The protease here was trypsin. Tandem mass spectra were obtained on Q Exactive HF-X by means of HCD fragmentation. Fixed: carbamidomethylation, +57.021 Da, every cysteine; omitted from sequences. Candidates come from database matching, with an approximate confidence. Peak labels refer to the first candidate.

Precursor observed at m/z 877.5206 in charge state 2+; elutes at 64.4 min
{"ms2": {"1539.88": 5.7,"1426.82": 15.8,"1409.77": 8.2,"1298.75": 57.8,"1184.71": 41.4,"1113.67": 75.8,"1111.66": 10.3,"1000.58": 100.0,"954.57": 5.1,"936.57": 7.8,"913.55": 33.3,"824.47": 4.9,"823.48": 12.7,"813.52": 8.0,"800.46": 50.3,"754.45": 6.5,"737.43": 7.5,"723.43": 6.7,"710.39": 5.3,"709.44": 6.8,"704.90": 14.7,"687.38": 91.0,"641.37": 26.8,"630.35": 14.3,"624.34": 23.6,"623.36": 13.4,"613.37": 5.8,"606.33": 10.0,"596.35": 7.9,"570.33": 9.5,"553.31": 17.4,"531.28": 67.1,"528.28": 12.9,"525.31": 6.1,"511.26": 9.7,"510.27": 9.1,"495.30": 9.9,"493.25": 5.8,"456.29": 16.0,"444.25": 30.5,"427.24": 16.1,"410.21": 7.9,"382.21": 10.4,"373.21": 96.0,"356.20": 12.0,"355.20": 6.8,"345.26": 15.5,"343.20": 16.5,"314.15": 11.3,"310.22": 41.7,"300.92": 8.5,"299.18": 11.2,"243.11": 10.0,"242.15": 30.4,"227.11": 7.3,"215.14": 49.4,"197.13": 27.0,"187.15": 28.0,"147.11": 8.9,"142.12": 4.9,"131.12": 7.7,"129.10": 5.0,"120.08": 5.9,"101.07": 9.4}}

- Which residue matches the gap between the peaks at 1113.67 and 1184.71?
  They sit 71.04 apart, and that matches alanine (A) (residue mass 71.04).

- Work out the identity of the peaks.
  y(1)+ +K at 147.11, y(3)+ +PE at 373.21, y(4)+ +A at 444.25, y(5)+ +S at 531.28, y(6)+ +V at 630.35, y(7)+ +G at 687.38, y(8)+ +I at 800.46, y(9)+ +L at 913.55, y(10)+ +S at 1000.58, y(11)+ +L at 1113.67, y(12)+ +A at 1184.71, y(13)+ +N at 1298.75, y(14)+ +Q at 1426.82, b(2)+ +IT at 215.14, b(4)+ +LQ at 456.29, b(5)+ +N at 570.33, b(6)+ +A at 641.37, b(7)+ +L at 754.45, b(9)+ +SL at 954.57, y(1)-H2O+ at 129.10, y(3)-H2O+ at 355.20, y(14)-H2O++ at 704.90, b(2)-H2O+ at 197.13, b(3)-H2O+ at 310.22, b(5)-NH3+ at 553.31, b(6)-H2O+ at 623.36, b(6)-NH3+ at 624.34, b(7)-NH3+ at 737.43, b(8)-H2O+ at 823.48, a(2)+ at 187.15, a(6)+ at 613.37, int PE at 227.11, int LQ at 242.15, int QN at 243.11, int NAL at 299.18, int QNA at 314.15, int TLQ at 343.20, int LQN at 356.20, int LQNA at 427.24, Q immonium at 101.07

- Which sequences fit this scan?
  ITLQNALSLIGVSAPEK
Match probability: 0.99
Could also be: nothing close

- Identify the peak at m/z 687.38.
  m/z 687.38 is due to y(7)+, that is, the last 7 residues (GVSAPEK), charge 1+.

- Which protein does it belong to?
  Arginine--tRNA ligase (argS, A0A2X0RJB0, Brochothrix thermosphacta), residues 541 to 557.